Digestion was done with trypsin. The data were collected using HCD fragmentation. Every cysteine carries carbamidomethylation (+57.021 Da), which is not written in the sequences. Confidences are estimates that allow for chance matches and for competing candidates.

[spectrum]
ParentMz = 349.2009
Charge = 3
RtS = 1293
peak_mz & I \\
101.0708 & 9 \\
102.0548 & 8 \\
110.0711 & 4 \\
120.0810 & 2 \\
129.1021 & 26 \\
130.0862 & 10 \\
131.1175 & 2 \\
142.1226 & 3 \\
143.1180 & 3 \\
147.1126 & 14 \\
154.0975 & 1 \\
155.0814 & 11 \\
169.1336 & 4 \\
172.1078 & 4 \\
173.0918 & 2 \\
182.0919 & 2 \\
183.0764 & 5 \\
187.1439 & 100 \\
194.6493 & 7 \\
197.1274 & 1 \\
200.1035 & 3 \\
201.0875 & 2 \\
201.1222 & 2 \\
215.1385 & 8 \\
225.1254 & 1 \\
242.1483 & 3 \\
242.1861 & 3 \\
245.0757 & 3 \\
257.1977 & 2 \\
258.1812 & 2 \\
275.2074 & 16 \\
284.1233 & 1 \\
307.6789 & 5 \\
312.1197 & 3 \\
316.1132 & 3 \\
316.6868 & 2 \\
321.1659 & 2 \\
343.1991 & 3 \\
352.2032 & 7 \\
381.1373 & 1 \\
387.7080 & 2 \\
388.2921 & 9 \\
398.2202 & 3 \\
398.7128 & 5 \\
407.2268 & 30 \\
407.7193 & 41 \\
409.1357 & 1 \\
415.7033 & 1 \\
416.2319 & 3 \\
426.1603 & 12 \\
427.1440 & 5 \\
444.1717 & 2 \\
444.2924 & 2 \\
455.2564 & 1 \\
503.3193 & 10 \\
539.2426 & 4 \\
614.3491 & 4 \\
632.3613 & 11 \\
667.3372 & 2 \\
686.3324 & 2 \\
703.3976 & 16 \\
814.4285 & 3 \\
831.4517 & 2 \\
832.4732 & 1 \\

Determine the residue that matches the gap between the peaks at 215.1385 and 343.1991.
The spacing of 128.0606 matches glutamine (Q), whose residue mass is 128.0586.

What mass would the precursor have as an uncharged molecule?
From (m/z − 1.00728) × 3 we get 1044.581 Da.

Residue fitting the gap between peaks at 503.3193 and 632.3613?
gap=129.0420; residue=glutamate (E); residue mass=129.0426

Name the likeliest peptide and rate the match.
1) TIQAEDIKK | 99%

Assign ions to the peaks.
147.1126 is y(1) +K; 275.2074 is y(2) +K; 388.2921 is y(3) +I; 194.6493 is y(3)++; 503.3193 is y(4) +D; 632.3613 is y(5) +E; 316.6868 is y(5)++; 703.3976 is y(6) +A; 352.2032 is y(6)++; 831.4517 is y(7) +Q; 416.2319 is y(7)++; 215.1385 is b(2) +TI; 343.1991 is b(3) +Q; 129.1021 is y(1)-H2O; 130.0862 is y(1)-NH3; 257.1977 is y(2)-H2O; 258.1812 is y(2)-NH3; 614.3491 is y(5)-H2O; 307.6789 is y(5)-H2O++; 814.4285 is y(7)-NH3; 407.2268 is y(7)-H2O++; 407.7193 is y(7)-NH3++; 197.1274 is b(2)-H2O; 187.1439 is a(2); 172.1078 is internal-QA-CO; 173.0918 is internal-AE-CO; 183.0764 is internal-AE-H2O; 200.1035 is internal-QA; 201.0875 is internal-AE; 242.1483 is internal-IQ; 242.1861 is internal-IK; 245.0757 is internal-ED; 316.1132 is internal-AED; 444.1717 is internal-QAED; 101.0708 is imm(Q); 102.0548 is imm(E)

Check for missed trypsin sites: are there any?
Uncut after K8; total 1.

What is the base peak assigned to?
The signal at m/z 187.1439 is annotated a(2): the first 2 residues (TI), charge 1+, minus CO.